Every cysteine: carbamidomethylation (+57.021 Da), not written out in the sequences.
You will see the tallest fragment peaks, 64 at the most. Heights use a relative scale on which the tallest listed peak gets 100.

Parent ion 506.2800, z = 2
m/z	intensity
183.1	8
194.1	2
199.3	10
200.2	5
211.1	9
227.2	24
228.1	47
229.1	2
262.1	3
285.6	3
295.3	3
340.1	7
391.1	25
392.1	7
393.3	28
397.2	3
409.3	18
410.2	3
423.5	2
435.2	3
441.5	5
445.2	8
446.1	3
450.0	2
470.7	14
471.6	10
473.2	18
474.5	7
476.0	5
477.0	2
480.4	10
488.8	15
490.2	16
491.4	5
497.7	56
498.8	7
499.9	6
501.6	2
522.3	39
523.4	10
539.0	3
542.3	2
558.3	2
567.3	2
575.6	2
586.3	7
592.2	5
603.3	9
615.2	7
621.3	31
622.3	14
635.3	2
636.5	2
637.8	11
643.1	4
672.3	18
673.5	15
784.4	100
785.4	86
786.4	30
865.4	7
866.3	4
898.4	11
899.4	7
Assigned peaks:
784.4 y6
497.7 prec-H2O 2+
228.1 b2
522.3 y4
621.3 y5
391.1 b3
409.3 y3
473.2 b4-NH3
490.2 b4
622.3 y5 isotope
898.4 y7
523.4 y4 isotope
211.1 b2-NH3
603.3 b5
586.3 b5-NH3
865.4 b7
899.4 y7 isotope
866.3 b7 isotope
410.2 y3 isotope
262.1 y2
Putative IDs: {"LNYVIFDK": "99%"}
Monoisotopic mass: 1010.5437 Da | Mass error: +1.7 ppm | Intensity explained: 52% | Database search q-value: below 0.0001 | Observed mass: 1010.545 Da

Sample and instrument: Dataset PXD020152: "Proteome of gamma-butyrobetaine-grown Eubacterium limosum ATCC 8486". The sample was taken from Eubacterium limosum. Enzyme used for proteolysis: trypsin. The instrument used was Orbitrap Fusion. The fragment scans are low resolution (about ±0.5 m/z).